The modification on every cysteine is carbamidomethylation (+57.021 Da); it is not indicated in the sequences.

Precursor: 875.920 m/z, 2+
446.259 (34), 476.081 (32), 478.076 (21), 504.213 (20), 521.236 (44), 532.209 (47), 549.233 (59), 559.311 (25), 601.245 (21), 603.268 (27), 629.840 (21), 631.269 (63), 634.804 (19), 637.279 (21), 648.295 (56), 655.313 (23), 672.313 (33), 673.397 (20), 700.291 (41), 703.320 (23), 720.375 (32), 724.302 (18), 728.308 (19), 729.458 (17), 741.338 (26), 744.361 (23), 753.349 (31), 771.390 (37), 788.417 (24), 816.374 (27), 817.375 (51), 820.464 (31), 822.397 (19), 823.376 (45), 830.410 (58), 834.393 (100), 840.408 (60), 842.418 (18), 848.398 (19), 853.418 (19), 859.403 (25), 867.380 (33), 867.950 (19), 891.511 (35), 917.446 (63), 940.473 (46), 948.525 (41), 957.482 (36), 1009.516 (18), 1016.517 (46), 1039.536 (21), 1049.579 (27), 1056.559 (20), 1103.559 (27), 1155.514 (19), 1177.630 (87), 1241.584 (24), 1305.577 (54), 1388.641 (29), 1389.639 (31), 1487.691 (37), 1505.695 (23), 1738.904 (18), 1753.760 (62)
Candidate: GYDNVVSVEDNLTVVQ
Probability: 99%
Other candidates: none found
Elemental formula: C75H119N19O29
Calculated monoisotopic mass: 1749.8421 Da
Explained intensity: 40%
Backbone bonds with an ion: 8 of 15
Stretches of unproven order: G1-V5, N11-L12, T13-V14, V15-Q16
Fragment assignments: 446.259 [y4], 521.236 [a5], 532.209 [b5-NH3], 549.233 [b5], 631.269 [b6-NH3], 648.295 [b6], 673.397 [y6], 771.390 [y7-NH3], 788.417 [y7], 816.374 [b8-H2O], 817.375 [b8-NH3], 834.393 [b8], 917.446 [y8], 1016.517 [y9], 1103.559 [y10], 1305.577 [b12], 1388.641 [b13-H2O], 1389.639 [b13-NH3], 1487.691 [b14-H2O], 1505.695 [b14]

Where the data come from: Digestion of the proteins employed trypsin. Recorded on timsTOF Pro.